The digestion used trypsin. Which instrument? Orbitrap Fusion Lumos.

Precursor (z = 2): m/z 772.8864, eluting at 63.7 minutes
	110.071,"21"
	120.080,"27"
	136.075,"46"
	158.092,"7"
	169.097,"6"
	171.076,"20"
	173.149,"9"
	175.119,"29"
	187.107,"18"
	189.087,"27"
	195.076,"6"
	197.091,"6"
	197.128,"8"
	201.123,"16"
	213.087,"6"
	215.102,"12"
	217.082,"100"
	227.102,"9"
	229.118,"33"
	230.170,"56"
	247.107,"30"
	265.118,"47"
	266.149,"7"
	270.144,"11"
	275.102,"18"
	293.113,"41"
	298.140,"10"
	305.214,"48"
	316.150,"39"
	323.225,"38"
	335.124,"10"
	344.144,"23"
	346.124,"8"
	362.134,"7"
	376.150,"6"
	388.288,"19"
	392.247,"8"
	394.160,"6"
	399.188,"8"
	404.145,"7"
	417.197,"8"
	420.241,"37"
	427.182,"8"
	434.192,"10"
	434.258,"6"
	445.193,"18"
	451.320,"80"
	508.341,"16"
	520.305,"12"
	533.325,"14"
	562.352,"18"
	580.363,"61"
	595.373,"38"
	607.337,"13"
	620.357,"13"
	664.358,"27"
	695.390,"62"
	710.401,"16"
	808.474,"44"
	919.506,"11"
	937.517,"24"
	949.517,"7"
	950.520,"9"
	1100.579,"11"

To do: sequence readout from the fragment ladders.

From precursor m/z 772.8864 and charge 2+, the neutral mass comes to 1543.758 Da.

Start at 19.018 (water plus a proton) and follow the y series from the C-terminus:
y1 451.320: +432.302 = K(+304.21)
y2 580.363: +129.043 = E
y3 695.390: +115.027 = D
y4 808.474: +113.084 = L/I
y5 937.517: +129.043 = E
y6 1100.579: +163.062 = Y
The last y ion falls 444.19 short of MH+, which corresponds to an unread stretch

In the b series, reading runs from the N-terminus and begins at a proton (1.007):
b2 217.082: +216.075 = possibly D + T, or E + S
b3 316.150: +99.068 = V
b4 445.193: +129.043 = E

Partial sequence: <gap 216.075>VEYELDEK(tmtpro). Leu and Ile weigh the same, so both are written L.

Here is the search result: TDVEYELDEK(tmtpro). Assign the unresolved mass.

216.075 Da is TD, whose residues add up to 216.075.
Its calculated mass is 1543.758 Da, and the precursor gives 1543.758.

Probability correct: 0.99
Annotation: [(136.08, "immonium Y"), (189.09, "a2"), (217.08, "b2"), (298.14, "b3-H2O"), (305.21, "whole tag"), (316.15, "b3"), (344.14, "int DVE"), (417.20, "a4"), (427.18, "b4-H2O"), (445.19, "b4"), (451.32, "y1"), (562.35, "y2-H2O"), (580.36, "y2"), (695.39, "y3"), (808.47, "y4"), (919.51, "y5-H2O"), (937.52, "y5"), (1100.58, "y6")]